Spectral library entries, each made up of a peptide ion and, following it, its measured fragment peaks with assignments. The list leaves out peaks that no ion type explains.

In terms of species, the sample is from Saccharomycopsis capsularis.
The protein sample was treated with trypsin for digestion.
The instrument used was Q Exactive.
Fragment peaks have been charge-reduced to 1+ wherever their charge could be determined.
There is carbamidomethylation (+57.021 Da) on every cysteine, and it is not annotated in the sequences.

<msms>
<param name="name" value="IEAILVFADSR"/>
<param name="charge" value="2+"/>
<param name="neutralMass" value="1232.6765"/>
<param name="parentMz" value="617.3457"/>
<mass>102.055 120.081 157.133 158.092 173.092 175.119 185.129 185.164 199.181 201.086 213.159 215.139 227.175 243.133 245.126 262.150 296.157 298.212 314.170 399.258 427.255 448.214 595.281 694.350 807.434 920.509 991.554</mass>
<RelativeIntensity>8 46 19 7 5 21 14 50 10 11 29 56 12 99 6 100 7 10 100 14 18 6 40 60 85 24 49</RelativeIntensity>
<ion>"immonium E" "immonium F" "internal-AI-CO" "y1-NH3" "internal-EA-CO" "y1" "internal-AI" "internal-LV-CO" "internal-IL-CO" "internal-EA" "internal-LV" "a2" "internal-IL" "b2" "y2-NH3" "y2" "b3-H2O" "internal-AIL" "b3" "a4" "b4" "y4" "y5" "y6" "y7" "y8" "y9"</ion>
</msms>
Estimated probability: 99%